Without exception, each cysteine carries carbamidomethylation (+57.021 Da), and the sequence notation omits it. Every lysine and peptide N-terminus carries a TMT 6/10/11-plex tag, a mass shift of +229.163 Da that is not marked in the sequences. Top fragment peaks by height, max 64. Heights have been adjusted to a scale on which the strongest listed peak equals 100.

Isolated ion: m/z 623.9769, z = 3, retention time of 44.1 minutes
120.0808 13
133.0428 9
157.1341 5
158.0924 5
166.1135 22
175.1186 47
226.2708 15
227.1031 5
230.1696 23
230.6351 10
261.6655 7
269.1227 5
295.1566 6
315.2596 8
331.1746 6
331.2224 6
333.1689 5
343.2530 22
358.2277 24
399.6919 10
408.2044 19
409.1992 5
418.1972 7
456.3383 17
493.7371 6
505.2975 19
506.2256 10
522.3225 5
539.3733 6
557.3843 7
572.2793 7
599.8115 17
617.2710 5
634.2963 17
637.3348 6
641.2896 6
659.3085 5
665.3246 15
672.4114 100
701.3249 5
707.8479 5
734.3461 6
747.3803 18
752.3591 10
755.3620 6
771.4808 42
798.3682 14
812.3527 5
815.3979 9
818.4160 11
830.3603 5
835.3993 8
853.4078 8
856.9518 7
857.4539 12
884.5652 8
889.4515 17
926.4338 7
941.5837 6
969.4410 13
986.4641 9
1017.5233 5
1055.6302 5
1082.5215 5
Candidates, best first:
1. QFCSTQAALQAMER - 0.99
Formula: C75[13C]4H129N22[15N]O25S2
Monoisotopic mass: 1868.9076 Da
Mass error: +0.7 ppm
Share of listed intensity explained: 34%
Cleavages seen: 10 of 13
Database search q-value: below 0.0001
Protein: Nuclear mitotic apparatus protein 1 (NUMA1, Q14980)
Protein positions: 959-972
Organism: Homo sapiens
Order taken from the database: Q10-E13
Fragment ions: 175.12 is y_1; 634.30 is y_5; 747.38 is y_6; 818.42 is y_7; 889.45 is y_8; 1017.52 is y_9; 358.23 is b_1; 505.30 is b_2; 665.32 is b_3; 752.36 is b_4; 853.41 is b_5; 158.09 is y_1-NH3; 617.27 is y_5-NH3; 734.35 is b_4-H2O; 835.40 is b_5-H2O; 637.33 is a_3; 120.08 is imm(F); 133.04 is imm(C(cam)); 230.17 is intact tag

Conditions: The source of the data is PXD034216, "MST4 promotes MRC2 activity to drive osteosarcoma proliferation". The sample material stems from Homo sapiens. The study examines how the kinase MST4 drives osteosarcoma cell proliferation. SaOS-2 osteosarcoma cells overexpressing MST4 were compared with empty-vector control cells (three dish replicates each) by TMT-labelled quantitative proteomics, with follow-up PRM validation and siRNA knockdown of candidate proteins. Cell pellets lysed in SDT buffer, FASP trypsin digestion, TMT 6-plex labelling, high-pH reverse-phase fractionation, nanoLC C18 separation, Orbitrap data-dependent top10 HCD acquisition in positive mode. Recorded for this sample: strain: SaOS-2; material: osteosarcoma cells; tmt mix: MST4 overexpression and empty vector control, three replicates each. Protease used: trypsin. Instrument: Orbitrap Fusion, HCD.